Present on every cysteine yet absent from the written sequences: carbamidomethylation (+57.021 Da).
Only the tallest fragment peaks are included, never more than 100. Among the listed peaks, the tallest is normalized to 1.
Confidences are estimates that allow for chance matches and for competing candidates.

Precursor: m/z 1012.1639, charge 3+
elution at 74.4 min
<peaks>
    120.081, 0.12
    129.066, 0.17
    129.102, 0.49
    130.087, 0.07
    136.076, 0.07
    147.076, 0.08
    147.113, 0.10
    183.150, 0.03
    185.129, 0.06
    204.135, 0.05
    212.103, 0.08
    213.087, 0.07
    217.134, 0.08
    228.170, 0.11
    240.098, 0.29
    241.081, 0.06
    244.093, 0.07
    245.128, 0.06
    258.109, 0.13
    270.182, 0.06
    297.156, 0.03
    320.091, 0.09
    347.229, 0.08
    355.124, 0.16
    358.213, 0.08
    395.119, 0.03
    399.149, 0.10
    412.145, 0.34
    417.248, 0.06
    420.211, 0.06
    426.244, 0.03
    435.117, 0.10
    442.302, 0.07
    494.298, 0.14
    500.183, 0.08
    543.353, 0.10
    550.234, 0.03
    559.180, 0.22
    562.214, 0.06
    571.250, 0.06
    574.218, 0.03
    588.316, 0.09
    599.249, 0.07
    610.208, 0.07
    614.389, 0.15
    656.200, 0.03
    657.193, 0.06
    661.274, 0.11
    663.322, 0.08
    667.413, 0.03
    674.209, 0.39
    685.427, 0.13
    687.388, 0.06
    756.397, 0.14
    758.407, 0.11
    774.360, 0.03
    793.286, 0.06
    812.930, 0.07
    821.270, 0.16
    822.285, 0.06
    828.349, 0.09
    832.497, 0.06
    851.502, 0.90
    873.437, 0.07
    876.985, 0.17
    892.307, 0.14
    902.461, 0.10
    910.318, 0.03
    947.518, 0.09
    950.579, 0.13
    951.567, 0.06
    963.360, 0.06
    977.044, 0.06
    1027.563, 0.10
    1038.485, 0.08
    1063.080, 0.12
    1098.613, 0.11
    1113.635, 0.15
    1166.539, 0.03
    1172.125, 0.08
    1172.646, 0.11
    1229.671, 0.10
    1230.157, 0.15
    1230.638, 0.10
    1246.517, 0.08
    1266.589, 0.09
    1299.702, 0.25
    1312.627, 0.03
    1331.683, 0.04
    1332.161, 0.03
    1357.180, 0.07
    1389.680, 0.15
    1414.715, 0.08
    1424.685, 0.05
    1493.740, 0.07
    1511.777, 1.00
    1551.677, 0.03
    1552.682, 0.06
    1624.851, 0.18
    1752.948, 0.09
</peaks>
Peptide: EQDGM(+15.99)DFAATTVKLPDGEYVPFLFTVK, secure, 99%
Formula: C139H208N30O44S | Intensity explained: 68% | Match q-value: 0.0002 | Observed mass: 3033.470 Da
Annotated peaks:
- 1511.777: y13
- 851.502: y7
- 129.102: y1-H2O
- 674.209: b6-H2O
- 412.145: b4-H2O
- 240.098: b2-H2O
- 1299.702: y11
- 559.180: b5-H2O
- 1624.851: y14
- 876.985: y15++
- 355.124: b3-H2O
- 821.270: b7-H2O
- 1113.635: y9
- 756.397: y13++
- 494.298: y4
- 892.307: b8-H2O
- 258.109: b2
- 950.579: y8
- 120.081: F immonium
- 1063.080: y19++
- 228.170: y2-H2O
- 1098.613: y20++
- 1027.563: y18++
- 435.117: DGM(+15.99)D internal
- 399.149: PDGE internal
- 147.113: y1
- 1229.671: y22++
- 1752.948: y15
- 320.091: DGM(+15.99) internal
- 1414.715: y12
- 217.134: PF-CO internal
- 347.229: y3
- 358.213: PFL internal
- 1172.125: y21++
- 213.087: PD internal
- 136.076: Y immonium
- 442.302: TVKL internal
- 244.093: QD internal
- 812.930: y14++
- 130.087: y1-NH3
- 1493.740: y13-H2O
- 245.128: PF internal
- 963.360: b9-H2O
- 417.248: y7-H2O++
- 562.214: PDGEY internal
- 241.081: b2-NH3
- 977.044: y17++
- 1331.683: y24++
- 910.318: b8

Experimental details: For digestion, trypsin was used. Dissociation method: HCD.